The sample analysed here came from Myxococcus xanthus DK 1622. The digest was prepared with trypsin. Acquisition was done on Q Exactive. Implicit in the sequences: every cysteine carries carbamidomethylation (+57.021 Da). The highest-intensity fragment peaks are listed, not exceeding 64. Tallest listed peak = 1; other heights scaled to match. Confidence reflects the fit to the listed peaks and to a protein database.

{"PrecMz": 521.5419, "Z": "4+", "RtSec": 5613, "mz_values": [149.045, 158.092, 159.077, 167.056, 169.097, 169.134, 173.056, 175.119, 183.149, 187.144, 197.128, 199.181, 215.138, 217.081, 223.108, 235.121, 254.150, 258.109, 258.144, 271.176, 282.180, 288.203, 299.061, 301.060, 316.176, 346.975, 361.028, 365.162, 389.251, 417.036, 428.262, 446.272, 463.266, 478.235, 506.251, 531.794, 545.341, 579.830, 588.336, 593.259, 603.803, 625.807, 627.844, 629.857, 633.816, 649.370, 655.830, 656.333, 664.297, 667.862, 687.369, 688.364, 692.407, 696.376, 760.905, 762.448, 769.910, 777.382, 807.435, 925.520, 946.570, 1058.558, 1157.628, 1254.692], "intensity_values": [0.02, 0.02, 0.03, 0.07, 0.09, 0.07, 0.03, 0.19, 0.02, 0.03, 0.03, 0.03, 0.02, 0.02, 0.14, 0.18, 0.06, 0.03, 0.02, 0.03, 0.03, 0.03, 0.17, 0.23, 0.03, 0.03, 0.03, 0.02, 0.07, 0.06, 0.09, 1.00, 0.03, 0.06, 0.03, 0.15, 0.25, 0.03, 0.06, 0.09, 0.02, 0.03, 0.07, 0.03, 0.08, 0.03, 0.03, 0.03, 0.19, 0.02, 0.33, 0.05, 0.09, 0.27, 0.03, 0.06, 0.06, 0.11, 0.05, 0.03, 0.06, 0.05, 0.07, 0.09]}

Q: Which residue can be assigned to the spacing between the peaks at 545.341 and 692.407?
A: The interval measures 147.066 and matches phenylalanine (F), residue mass 147.068.

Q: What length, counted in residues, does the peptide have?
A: The peptide is 19 residues long.

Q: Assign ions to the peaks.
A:
y1 +R: 175.119
y2 +L: 288.203
y3 +T: 389.251
y4 +G: 446.272
y5 +V: 545.341
y6 +F: 692.407
y7 +D: 807.435
y18+++: 649.370
b2 +HP: 235.121
b10++: 531.794
b11++ +L: 588.336
b13++ +TD: 696.376
b14++ +F: 769.910
y1-NH3: 158.092
y2-NH3: 271.176
y4-H2O: 428.262
b3-H2O: 316.176
b11-NH3++: 579.830
b12-H2O++: 629.857
b13-H2O++: 687.369
b14-H2O++: 760.905
internal-TG: 159.077
internal-PV-CO: 169.134
internal-LT-CO: 187.144
internal-PV: 197.128
internal-LT: 215.138
internal-TD: 217.081
internal-VTG: 258.144

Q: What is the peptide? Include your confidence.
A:
1. HPVTGRPLGFLTDFVGTLR (0.99)

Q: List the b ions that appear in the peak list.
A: b2, b10, b11, b13 and b14.

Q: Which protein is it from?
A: LysM domain protein (MXAN_3001, Q1D813), residues 236 to 254.

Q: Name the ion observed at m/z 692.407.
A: m/z 692.407 is identified as y6, representing the last 6 residues (FVGTLR), charge 1+.

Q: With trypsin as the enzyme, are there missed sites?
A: No.